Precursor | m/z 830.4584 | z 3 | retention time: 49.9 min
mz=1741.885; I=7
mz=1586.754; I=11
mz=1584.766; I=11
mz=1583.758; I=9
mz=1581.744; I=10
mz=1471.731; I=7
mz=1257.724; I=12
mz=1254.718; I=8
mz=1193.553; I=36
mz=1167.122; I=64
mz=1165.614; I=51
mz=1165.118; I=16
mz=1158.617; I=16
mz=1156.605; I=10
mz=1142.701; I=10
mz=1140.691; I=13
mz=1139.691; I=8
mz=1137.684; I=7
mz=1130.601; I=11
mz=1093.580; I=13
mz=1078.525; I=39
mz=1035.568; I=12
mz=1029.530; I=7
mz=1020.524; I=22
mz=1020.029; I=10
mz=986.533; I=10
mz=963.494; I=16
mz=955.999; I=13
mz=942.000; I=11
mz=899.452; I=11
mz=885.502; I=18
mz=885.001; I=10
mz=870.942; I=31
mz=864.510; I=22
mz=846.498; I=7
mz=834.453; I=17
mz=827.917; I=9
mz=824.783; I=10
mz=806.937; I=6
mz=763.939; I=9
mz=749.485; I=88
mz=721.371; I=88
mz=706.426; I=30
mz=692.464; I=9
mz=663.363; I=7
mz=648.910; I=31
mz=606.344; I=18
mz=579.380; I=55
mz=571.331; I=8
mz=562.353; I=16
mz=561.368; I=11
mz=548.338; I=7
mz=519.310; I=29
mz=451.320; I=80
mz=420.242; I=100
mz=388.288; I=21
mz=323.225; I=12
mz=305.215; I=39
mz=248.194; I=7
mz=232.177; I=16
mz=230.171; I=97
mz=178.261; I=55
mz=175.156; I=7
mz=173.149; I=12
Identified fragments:
451.320: y(1) +K(tmtpro)
579.380: y(2) +Q
692.464: y(3) +I
749.485: y(4) +G
864.510: y(5) +D
648.910: y(6)^2 +K(tmtpro)
706.426: y(7)^2 +D
763.939: y(8)^2 +D
885.001: y(10)^2 +IE
1035.568: y(13)^2 +VSD
420.242: b(1) +(tmtpro)-D
519.310: b(2) +V
606.344: b(3) +S
721.371: b(4) +D
834.453: b(5) +I
963.494: b(6) +E
1078.525: b(7) +D
1193.553: b(8) +D
870.942: b(10)^2 +K(tmtpro)D
899.452: b(11)^2 +G
955.999: b(12)^2 +I
1020.029: b(13)^2 +Q
561.368: y(2)-H2O
562.353: y(2)-NH3
846.498: y(5)-H2O
824.783: precursor-NH3^3
548.338: int(DK(tmtpro))
663.363: int(DDK(tmtpro))
305.215: tag ion
885.502: y(10)^2+i
1020.524: b(13)^2+i
Likeliest peptide: (tmtpro)-DVSDIEDDK(tmtpro)DGIQK(tmtpro)
Match probability: 99%
Molecular formula: C88[13C]21H180N20[15N]6O38 | Explained intensity: 61% | Protein's organism: Mus musculus | Measured neutral mass: 2488.353 Da

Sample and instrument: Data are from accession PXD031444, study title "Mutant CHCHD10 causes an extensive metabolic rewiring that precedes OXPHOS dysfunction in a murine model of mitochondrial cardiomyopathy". The sample comes from Mus musculus. Experimental condition: material: heart. Enzyme: trypsin. The instrument was Orbitrap Fusion Lumos, and the fragmentation method was HCD.